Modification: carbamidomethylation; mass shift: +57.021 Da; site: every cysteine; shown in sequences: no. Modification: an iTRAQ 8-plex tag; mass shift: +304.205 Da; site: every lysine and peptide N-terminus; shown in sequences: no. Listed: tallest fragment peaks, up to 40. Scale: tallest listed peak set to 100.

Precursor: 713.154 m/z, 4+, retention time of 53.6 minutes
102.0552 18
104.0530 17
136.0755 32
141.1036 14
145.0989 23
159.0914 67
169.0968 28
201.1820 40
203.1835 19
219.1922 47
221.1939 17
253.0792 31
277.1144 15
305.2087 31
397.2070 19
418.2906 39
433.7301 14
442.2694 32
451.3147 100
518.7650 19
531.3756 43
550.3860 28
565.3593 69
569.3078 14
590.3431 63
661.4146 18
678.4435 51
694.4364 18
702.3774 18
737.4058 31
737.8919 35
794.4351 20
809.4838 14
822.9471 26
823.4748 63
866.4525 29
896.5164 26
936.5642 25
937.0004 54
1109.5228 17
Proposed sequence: KYDEVCALGLDLWQVK
ID confidence: 99%
PTMs: only the fixed ones
Molecular formula: C109[13C]21H209N30[15N]3O35S
Calculated mass: 2848.5925 Da
Peak annotations: 102.0552 (imm. E), 136.0755 (imm. Y), 159.0914 (imm. W), 451.3147 (y1), 550.3860 (y2), 661.4146 (y3-NH3), 678.4435 (y3), 702.3774 (b6++), 737.8919 (b7++), 794.4351 (b8++), 822.9471 (b9++), 937.0004 (b11++)

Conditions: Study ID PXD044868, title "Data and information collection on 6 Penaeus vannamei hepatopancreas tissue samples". Origin (species): Penaeus vannamei. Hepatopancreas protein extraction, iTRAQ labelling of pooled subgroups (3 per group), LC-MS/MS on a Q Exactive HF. Experimental condition: material: hepatopancreas; treatment: white spot syndrome virus infection; time: 12 h post infection. The digesting enzyme was trypsin. The data come from Q Exactive HF.